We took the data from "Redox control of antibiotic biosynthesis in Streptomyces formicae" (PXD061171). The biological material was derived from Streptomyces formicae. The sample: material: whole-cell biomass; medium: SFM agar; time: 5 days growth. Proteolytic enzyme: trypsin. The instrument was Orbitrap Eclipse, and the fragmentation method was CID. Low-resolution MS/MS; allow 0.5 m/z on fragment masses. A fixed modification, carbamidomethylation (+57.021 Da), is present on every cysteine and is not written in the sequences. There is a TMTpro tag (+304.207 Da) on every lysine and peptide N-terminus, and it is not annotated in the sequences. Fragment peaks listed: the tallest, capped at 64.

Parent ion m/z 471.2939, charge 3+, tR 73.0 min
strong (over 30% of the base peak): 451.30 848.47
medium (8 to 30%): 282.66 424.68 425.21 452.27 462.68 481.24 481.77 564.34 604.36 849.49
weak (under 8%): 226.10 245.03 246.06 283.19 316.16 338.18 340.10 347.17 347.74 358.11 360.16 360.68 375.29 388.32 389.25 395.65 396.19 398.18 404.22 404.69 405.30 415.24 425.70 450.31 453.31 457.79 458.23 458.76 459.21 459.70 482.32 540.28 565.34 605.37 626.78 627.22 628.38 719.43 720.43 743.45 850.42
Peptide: VSLDELK
Reliability: 0.95
Molecular formula: C51[13C]14H112N10[15N]4O19; Cleavages seen: 5 of 6; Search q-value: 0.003; Species: Streptomyces formicae
Peak assignments: y1 at 451.30 | b5 at 848.47 | y1 iso1 at 452.27 | b6^2+ at 481.77 | b5^2+ at 424.68 | y2^2+ at 282.66 | y2 at 564.34 | b3 at 604.36 | b4 at 719.43 | b1 at 404.22 | b4^2+ at 360.16 | b4 iso1 at 720.43 | y3^2+ at 347.17 | y4^2+ at 404.69 | y1^2+ at 226.10